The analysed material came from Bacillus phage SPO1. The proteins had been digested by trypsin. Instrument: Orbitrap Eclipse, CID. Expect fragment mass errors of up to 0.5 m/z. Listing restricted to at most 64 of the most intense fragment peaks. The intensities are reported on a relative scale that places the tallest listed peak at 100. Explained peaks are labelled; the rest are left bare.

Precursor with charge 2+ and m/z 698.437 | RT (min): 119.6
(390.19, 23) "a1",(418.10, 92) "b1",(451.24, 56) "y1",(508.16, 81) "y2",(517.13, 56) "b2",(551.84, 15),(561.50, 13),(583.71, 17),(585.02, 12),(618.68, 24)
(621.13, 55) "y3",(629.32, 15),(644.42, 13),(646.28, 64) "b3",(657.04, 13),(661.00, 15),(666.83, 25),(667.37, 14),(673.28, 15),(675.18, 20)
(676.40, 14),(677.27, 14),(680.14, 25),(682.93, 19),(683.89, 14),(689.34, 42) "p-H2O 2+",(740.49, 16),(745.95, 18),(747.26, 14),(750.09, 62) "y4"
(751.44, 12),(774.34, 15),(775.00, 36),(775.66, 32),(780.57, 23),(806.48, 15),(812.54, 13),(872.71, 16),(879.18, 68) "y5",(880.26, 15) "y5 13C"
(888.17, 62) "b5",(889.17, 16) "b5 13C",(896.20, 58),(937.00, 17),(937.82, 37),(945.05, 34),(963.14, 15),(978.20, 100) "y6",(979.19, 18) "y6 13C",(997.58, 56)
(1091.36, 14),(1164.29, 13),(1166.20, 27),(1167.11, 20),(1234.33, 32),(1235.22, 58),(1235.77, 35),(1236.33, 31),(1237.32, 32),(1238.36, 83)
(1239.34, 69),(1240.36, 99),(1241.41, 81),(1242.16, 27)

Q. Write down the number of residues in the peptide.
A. Peptide length = 7 residues.

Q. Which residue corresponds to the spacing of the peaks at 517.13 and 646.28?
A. A residue mass of 129.04, that of glutamate (E), matches the observed gap of 129.15.

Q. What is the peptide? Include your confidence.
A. [+304.2071]-LVEELGK[+304.2071] (98%)